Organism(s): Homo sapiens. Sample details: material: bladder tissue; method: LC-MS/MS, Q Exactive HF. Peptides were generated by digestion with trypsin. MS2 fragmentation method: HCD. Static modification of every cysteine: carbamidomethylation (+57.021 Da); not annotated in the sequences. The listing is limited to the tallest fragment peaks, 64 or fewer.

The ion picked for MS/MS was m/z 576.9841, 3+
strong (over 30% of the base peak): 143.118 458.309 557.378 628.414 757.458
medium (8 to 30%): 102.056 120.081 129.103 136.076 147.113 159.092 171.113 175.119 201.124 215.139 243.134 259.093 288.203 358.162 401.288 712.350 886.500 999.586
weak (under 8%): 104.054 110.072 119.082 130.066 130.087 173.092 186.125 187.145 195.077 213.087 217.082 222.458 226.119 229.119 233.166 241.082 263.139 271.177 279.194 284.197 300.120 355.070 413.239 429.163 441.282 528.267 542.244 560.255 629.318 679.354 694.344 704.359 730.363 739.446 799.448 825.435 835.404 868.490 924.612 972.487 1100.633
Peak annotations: [(175.12, "y1 +R"), (288.20, "y2 +L"), (401.29, "y3 +L"), (458.31, "y4 +G"), (557.38, "y5 +V"), (279.19, "y5²⁺"), (628.41, "y6 +A"), (757.46, "y7 +E"), (886.50, "y8 +E"), (999.59, "y9 +L"), (1100.63, "y10 +T"), (171.11, "b2 +AV"), (284.20, "b3 +L"), (413.24, "b4 +E"), (528.27, "b5 +D"), (629.32, "b6 +T"), (730.36, "b7 +T"), (972.49, "b9 +LE"), (271.18, "y2-NH3"), (441.28, "y4-NH3"), (739.45, "y7-H2O"), (868.49, "y8-H2O"), (712.35, "b7-H2O"), (825.44, "b8-H2O"), (143.12, "a2"), (187.15, "internal-TL-CO"), (215.14, "internal-TL"), (217.08, "internal-DT"), (241.08, "internal-EE-H2O"), (243.13, "internal-LE"), (259.09, "internal-EE"), (358.16, "internal-LED"), (102.06, "imm. E")]
Candidate: AVLEDTTLEEAVGLLR
Posterior probability: 99%
Alternatives: -
Modified residues: none; Calculated monoisotopic mass: 1727.9305 Da; Precursor mass error: -0.0 ppm; Explained intensity: 72%; Source protein: Caspase recruitment domain-containing protein 14 (CARD14, Q9BXL6); Location: 629-644; Protein's organism: Homo sapiens; Precursor neutral mass: 1727.930 Da; Order taken from the database: A1-V2